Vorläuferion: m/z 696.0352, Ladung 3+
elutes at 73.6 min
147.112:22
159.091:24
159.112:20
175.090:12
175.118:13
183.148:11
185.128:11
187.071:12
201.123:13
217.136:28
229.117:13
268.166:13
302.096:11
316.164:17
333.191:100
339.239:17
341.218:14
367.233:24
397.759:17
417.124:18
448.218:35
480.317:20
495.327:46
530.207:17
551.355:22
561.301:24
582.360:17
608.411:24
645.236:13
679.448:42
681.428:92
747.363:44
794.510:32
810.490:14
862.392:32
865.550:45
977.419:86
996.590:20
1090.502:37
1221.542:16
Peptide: SVKPLGVLAMIDDGELDWK
Confidence in the match: 0.99
Matched intensity: 80% | Backbone bonds with an ion: 12 of 18 | Protein match: inorganic diphosphatase (PTTT1_LOCUS15833, A0A8J9S6N0) | Location: 86-104
Peak identities:
147.112:22 = y1
159.091:24 = imm. W
159.112:20 = a2
175.090:12 = unassigned
175.118:13 = unassigned
183.148:11 = unassigned
185.128:11 = internal LA
187.071:12 = internal GE
201.123:13 = internal ID-CO
217.136:28 = unassigned
229.117:13 = internal ID
268.166:13 = internal PLG
302.096:11 = internal DGE
316.164:17 = y2-NH3
333.191:100 = y2
339.239:17 = internal KPL
341.218:14 = b7 2+
367.233:24 = internal PLGV
397.759:17 = b8 2+
417.124:18 = internal DDGE
448.218:35 = y3
480.317:20 = internal PLGVL
495.327:46 = unassigned
530.207:17 = unassigned
551.355:22 = internal PLGVLA
561.301:24 = y4
582.360:17 = b6
608.411:24 = unassigned
645.236:13 = unassigned
679.448:42 = unassigned
681.428:92 = b7
747.363:44 = y6
794.510:32 = b8
810.490:14 = unassigned
862.392:32 = y7
865.550:45 = b9
977.419:86 = y8
996.590:20 = b10
1090.502:37 = y9
1221.542:16 = y10

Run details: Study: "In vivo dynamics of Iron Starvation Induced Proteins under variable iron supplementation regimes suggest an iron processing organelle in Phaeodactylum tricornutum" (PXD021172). In terms of species, the sample is from Phaeodactylum tricornutum. The sample: material: cells. The protease used was trypsin. Instrument for these spectra: Q Exactive Plus.